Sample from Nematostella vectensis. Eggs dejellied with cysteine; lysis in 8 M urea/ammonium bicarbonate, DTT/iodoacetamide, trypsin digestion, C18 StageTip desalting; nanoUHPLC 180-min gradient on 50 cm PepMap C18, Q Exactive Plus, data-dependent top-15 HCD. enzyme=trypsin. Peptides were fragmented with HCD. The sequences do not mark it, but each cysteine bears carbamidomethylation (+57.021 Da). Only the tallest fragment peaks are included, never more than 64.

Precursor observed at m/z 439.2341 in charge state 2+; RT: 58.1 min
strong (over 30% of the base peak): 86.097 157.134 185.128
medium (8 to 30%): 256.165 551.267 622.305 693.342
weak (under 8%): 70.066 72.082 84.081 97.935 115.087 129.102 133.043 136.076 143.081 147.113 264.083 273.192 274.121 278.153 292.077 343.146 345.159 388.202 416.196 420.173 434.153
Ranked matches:
1. ALAAICMK, 99%
PTMs: only the fixed ones
Chemical formula: C37H68N10O10S2
Error: -2.8 ppm
Explained intensity: 96%
Bond coverage: 5 of 7
Organism: Nematostella vectensis
Neutral mass: 876.454 Da
Ion assignments:
mz,ion
157.13,a2
86.10,imm(L/I)
185.13,b2
693.34,y6
256.17,b3
622.31,y5
551.27,y4
278.15,y2
147.11,y1
133.04,imm(C(cam))
345.16,internal AIC
143.08,internal AA
416.20,internal AAIC
129.10,y1-H2O
292.08,internal CM
115.09,internal AA-CO
274.12,internal IC
84.08,imm(K-NH3)
264.08,internal CM-CO
420.17,y3-H2O